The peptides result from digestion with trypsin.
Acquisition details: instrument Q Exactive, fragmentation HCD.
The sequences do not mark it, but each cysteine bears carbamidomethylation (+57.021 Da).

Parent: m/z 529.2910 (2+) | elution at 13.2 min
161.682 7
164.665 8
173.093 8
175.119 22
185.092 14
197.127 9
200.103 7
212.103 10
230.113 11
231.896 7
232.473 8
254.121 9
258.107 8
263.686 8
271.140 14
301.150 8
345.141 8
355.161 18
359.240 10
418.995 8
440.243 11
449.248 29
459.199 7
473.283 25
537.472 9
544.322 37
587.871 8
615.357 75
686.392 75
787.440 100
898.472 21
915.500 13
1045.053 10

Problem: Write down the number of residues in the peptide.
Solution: It contains 11 residues.

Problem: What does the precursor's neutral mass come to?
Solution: It is 1056.567 Da, since (m/z − 1.00728) × 2 gives that value.

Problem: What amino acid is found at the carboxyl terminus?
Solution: It is arginine (R).

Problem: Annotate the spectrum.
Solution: internal TA = 173.093, y1 = 175.119, internal AQ = 200.103, internal QT-H2O = 212.103, internal QT = 230.113, b3 = 271.140, internal AQT = 301.150, b4-NH3 = 355.161, y3 = 359.240, y9-H2O++ = 449.248, y4 = 473.283, y5 = 544.322, y6 = 615.357, y7 = 686.392, y8 = 787.440, y9-NH3 = 898.472, y9 = 915.500

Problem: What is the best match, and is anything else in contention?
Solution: AAQTAAANAIR
Estimated probability: 0.99
Could also be: -